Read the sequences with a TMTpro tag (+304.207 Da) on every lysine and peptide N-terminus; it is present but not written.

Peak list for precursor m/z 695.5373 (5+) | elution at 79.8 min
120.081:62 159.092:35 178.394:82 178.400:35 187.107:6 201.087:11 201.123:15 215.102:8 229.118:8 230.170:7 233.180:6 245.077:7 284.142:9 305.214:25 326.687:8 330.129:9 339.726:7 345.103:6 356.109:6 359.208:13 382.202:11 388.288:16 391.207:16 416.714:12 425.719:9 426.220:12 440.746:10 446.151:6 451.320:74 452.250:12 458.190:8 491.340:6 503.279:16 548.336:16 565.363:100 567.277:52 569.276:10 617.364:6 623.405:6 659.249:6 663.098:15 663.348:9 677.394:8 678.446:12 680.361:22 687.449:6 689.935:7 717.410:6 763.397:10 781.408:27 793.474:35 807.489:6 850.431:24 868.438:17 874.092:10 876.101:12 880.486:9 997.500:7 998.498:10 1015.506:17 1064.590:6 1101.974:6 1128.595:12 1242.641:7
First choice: M(+15.99)DLTSFLNDDTFGSSWAEEDVDLNK (near certain, 99%)
Mods: oxidation on M1 | Formula: C139[13C]14H231N31[15N]4O54S | Monoisotopic mass: 3472.6477 Da | Bonds covered: 12 of 24 | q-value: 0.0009 | Protein: Eukaryotic translation initiation factor 4B (TIF3, P34167) | Protein positions: 11-35 | Taxon: Saccharomyces cerevisiae | Precursor neutral mass: 3472.650 Da | Residues whose order the peaks leave open: D9-V21
Matched peaks:
565.363 → y(2)
451.320 → y(1)
120.081 → imm F
567.277 → b(2)
159.092 → imm W
793.474 → y(4)
781.408 → b(4)
305.214 → tag ion
850.431 → b(5)-H2O
680.361 → b(3)
1015.506 → b(6)
868.438 → b(5)
548.336 → y(2)-NH3
503.279 → b(2)-CH4SO
201.123 → internal DL-CO
678.446 → y(3)
1128.595 → b(7)
452.250 → b(1)
201.087 → internal AE
763.397 → b(4)-H2O
330.129 → internal AEE
215.102 → internal DV
229.118 → internal DL
458.190 → internal LNDD
245.077 → internal ED
1242.641 → b(8)
997.500 → b(6)-H2O
339.726 → y(3)^2+
187.107 → internal DV-CO
446.151 → internal NDDT
345.103 → internal NDD
717.410 → b(4)-CH4SO
1064.590 → b(7)-CH4SO

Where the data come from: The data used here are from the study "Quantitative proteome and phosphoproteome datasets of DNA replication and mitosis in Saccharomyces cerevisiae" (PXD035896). This one is from Saccharomyces cerevisiae. Recorded for this sample: strain: W303; material: cells; genotype: wild type; medium: YEPD (yeast extract, peptone, glucose); method: TMT isobaric labelling. The digest was prepared with trypsin. Ion dissociation was performed by HCD.